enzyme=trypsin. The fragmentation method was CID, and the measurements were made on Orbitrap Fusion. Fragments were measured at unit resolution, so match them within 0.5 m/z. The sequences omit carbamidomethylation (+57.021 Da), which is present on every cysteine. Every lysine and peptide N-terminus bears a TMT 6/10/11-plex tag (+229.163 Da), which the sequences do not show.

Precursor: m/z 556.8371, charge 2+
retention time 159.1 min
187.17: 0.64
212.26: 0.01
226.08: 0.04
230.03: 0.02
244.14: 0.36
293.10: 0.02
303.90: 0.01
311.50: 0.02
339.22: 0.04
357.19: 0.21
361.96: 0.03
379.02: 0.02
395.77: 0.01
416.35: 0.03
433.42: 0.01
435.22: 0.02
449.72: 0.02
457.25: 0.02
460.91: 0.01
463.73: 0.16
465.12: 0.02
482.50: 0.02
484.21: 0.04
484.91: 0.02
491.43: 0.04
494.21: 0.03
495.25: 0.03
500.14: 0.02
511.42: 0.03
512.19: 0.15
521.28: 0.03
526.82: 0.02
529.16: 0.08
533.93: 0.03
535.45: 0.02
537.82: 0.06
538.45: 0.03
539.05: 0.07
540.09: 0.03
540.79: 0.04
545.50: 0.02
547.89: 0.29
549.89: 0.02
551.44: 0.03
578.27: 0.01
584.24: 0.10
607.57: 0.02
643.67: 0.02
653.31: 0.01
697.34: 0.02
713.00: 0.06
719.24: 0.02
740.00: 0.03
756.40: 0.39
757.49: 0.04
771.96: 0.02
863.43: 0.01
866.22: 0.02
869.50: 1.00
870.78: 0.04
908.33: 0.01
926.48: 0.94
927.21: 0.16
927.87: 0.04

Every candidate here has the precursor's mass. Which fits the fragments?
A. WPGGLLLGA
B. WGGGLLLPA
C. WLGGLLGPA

Candidate C, WLGGLLGPA. Compare the matched b and y ions: 3 for A, 5 for B and 12 for C.

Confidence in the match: 0.99
Matched peaks: 187.17 y2 +PA | 244.14 y3 +G | 357.19 y4 +L | 584.24 y7 +GGL | 416.35 b1 +W | 529.16 b2 +L | 756.40 b5 +GGL | 869.50 b6 +L | 926.48 b7 +G | 226.08 y3-H2O | 511.42 b2-H2O | 547.89 precursor-H2O^2 | 757.49 b5 iso1